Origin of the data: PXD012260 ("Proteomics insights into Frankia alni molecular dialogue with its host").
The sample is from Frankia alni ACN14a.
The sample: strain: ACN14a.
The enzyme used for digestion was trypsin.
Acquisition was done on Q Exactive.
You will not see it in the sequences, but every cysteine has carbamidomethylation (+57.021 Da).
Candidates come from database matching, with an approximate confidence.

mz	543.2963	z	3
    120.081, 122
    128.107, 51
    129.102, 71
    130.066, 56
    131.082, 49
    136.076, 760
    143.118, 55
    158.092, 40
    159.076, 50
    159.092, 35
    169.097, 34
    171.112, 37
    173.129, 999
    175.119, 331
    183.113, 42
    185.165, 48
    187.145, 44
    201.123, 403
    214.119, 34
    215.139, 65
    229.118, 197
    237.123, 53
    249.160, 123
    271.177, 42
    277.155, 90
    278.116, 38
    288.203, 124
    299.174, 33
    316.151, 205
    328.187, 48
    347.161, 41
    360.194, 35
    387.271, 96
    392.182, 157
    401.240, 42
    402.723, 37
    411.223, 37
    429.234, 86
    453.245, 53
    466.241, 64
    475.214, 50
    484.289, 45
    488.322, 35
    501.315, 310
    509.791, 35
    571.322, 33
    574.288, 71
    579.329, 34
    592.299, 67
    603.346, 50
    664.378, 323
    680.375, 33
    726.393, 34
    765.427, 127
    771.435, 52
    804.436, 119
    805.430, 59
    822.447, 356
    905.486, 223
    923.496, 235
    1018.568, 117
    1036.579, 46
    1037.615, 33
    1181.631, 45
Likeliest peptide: TVDLYLTGTYNVLR
Posterior probability: 0.99
Modifications: none
Theoretical neutral mass: 1626.8617 Da
Mass error: +3.3 ppm
Explained intensity: 85%
Cleavages seen: 12 of 13
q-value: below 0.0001
Species: Frankia alni
Residues whose order the peaks leave open: T1-V2
Assigned peaks: 175.119 = y1+ | 288.203 = y2+ | 387.271 = y3+ | 501.315 = y4+ | 664.378 = y5+ | 765.427 = y6+ | 822.447 = y7+ | 923.496 = y8+ | 1036.579 = y9+ | 201.123 = b2+ | 316.151 = b3+ | 429.234 = b4+ | 592.299 = b5+ | 158.092 = y1-NH3+ | 271.177 = y2-NH3+ | 484.289 = y4-NH3+ | 804.436 = y7-H2O+ | 402.723 = y7-H2O++ | 905.486 = y8-H2O+ | 453.245 = y8-H2O++ | 1018.568 = y9-H2O+ | 509.791 = y9-H2O++ | 1181.631 = y10-H2O+ | 183.113 = b2-H2O+ | 411.223 = b4-H2O+ | 574.288 = b5-H2O+ | 173.129 = a2+ | 401.240 = a4+ | 131.082 = internal TG-CO | 159.076 = internal TG | 187.145 = internal LT-CO | 214.119 = internal NV | 215.139 = internal LT | 229.118 = internal DL | 249.160 = internal LY-CO | 277.155 = internal LY | 278.116 = internal YN | 328.187 = internal VDL | 392.182 = internal DLY | 136.076 = imm. Y